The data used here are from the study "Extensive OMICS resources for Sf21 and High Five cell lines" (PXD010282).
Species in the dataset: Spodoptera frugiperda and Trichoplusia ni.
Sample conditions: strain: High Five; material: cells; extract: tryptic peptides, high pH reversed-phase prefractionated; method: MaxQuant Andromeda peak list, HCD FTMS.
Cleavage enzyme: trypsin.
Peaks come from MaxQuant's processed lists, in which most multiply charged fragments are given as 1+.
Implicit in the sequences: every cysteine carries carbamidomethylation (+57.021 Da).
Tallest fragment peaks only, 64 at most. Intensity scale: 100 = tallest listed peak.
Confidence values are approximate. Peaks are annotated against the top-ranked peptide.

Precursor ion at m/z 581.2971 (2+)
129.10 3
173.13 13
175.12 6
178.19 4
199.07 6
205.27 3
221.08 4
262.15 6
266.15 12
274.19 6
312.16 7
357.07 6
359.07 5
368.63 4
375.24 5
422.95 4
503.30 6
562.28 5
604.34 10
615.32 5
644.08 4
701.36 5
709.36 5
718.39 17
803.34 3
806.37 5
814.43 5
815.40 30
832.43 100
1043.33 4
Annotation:
mz,ion
175.12,y1
262.15,y2
375.24,y3
503.30,y4
604.34,y5
718.39,y6
832.43,y7
701.36,y6-NH3
814.43,y7-H2O
815.40,y7-NH3
199.07,b2-H2O
312.16,b3-H2O
Peptide: (+42.01)-SSINNTQLSR 0.99
Mods: acetylation on the N-terminus
Formula: C46H80N16O19
Mass error: +0.9 ppm
Bonds covered: 7 of 9
Source protein: Non-structural maintenance of chromosomes element 4 (LOC113492349, A0A7E5VBH0)
Position in protein: 2-11
Organism: Trichoplusia ni
Precursor neutral mass: 1160.580 Da